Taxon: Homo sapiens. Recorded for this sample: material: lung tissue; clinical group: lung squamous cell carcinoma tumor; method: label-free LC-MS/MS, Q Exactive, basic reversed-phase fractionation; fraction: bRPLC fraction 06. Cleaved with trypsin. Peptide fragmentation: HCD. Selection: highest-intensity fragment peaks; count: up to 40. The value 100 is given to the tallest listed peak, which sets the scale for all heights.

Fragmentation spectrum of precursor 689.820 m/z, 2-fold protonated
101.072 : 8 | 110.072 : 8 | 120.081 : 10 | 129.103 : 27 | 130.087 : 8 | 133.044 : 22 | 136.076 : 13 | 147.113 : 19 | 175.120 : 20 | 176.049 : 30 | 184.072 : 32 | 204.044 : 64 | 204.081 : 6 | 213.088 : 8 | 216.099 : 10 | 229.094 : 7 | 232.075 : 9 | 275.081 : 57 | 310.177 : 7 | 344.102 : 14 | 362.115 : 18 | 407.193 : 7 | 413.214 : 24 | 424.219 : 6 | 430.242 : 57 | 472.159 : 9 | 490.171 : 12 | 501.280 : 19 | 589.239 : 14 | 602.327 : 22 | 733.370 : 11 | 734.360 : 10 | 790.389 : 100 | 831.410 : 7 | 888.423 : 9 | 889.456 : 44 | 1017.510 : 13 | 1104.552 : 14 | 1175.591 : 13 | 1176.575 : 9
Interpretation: (carb)-C(cam)ASQVGMTAPGTR
Match confidence: 0.90
Other possibilities: n/a
PTMs: carbamylation on the N-terminus and carbamidomethylation on C1
Molecular formula: C53H91N19O20S2
Calculated monoisotopic mass: 1377.6129 Da
Intensity explained: 75%
Cleavages seen: 10 of 12
Protein match: Calponin-2 (CNN2, Q99439)
Neutral mass: 1377.625 Da
Interpreted peaks: 175.12 [y1 +R]; 430.24 [y4 +PGT]; 501.28 [y5 +A]; 602.33 [y6 +T]; 733.37 [y7 +M]; 790.39 [y8 +G]; 889.46 [y9 +V]; 1017.51 [y10 +Q]; 1104.55 [y11 +S]; 1175.59 [y12 +A]; 204.04 [b1 +(carb)-C(cam)]; 275.08 [b2 +A]; 362.12 [b3 +S]; 490.17 [b4 +Q]; 589.24 [b5 +V]; 413.21 [y4-NH3]; 344.10 [b3-H2O]; 472.16 [b4-H2O]; 176.05 [a1]; 216.10 [internal SQ]; 101.07 [imm Q]; 133.04 [imm C(cam)]